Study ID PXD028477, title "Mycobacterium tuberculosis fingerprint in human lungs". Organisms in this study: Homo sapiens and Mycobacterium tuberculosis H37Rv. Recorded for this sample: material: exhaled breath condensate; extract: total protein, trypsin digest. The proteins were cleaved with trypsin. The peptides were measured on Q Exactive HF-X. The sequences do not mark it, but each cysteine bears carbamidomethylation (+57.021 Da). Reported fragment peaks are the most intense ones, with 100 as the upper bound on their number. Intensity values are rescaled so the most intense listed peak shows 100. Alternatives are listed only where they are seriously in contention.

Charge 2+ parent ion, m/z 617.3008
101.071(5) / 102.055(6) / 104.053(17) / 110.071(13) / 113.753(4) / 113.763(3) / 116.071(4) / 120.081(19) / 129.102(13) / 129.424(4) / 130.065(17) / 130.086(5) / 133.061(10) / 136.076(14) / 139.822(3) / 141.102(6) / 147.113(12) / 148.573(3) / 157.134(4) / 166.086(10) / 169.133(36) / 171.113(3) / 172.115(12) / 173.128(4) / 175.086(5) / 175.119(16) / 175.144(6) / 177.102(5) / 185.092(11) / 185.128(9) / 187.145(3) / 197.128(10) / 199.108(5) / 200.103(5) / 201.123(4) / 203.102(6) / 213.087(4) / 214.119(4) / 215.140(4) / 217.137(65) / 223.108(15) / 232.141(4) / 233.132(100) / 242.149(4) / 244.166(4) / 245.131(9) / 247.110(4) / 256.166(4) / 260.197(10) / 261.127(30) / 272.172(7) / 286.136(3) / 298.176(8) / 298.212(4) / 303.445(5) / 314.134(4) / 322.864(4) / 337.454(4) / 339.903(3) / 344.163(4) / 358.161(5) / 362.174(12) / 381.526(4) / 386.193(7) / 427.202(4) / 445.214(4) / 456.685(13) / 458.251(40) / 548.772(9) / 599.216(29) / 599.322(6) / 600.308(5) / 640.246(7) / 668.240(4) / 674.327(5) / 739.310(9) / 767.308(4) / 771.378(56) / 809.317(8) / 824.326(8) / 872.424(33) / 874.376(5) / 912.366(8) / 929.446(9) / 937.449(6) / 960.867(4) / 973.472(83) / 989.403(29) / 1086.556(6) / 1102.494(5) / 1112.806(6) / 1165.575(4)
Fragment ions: 104.05 immonium M | 175.12 y1 | 197.13 b2-CH4SO | 233.13 a2 | 261.13 b2 | 272.17 y2 | 298.18 b3-CH4SO | 314.13 internal PTD | 344.16 b3-H2O | 362.17 b3 | 386.19 y6 2+ | 445.21 b4-H2O | 458.25 y3 | 674.33 y5 | 771.38 y6 | 872.42 y7 | 973.47 y8 | 1086.56 y9
Best hit: M[Oxidation]ITTPTDWPR (almost certain)
Modifications: oxidation on M1
Mass error: +0.9 ppm
Cleavages seen: 8 of 9
Source protein: Polyketide synthase Pks13 (pks13, I6X8D2)
Position in protein: 507-516
Protein's organism: Mycobacterium tuberculosis